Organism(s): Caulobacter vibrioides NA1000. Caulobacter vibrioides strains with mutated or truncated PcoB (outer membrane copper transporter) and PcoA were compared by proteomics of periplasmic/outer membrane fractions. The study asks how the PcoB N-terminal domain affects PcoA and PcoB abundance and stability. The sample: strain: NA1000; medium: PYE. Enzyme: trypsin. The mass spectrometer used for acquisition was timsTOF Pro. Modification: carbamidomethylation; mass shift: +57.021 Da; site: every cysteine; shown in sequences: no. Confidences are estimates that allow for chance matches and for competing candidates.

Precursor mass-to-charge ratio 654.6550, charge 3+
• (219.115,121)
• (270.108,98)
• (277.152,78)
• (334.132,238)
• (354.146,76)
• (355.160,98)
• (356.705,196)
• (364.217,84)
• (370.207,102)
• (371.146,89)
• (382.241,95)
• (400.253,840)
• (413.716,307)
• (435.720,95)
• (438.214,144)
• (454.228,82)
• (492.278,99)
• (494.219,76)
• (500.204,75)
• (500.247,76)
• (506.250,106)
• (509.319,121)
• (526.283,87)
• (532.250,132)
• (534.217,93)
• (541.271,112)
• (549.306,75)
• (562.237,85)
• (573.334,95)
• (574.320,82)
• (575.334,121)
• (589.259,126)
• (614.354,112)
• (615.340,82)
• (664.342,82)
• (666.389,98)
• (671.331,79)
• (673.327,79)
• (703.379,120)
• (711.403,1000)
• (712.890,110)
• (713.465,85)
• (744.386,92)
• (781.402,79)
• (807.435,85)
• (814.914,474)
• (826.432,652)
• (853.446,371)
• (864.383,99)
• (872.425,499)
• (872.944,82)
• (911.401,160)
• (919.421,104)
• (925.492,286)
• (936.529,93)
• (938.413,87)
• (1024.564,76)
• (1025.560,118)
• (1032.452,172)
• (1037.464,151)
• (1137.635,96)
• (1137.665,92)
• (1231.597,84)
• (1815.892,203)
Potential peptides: unidentified
Observed mass: 1960.943 Da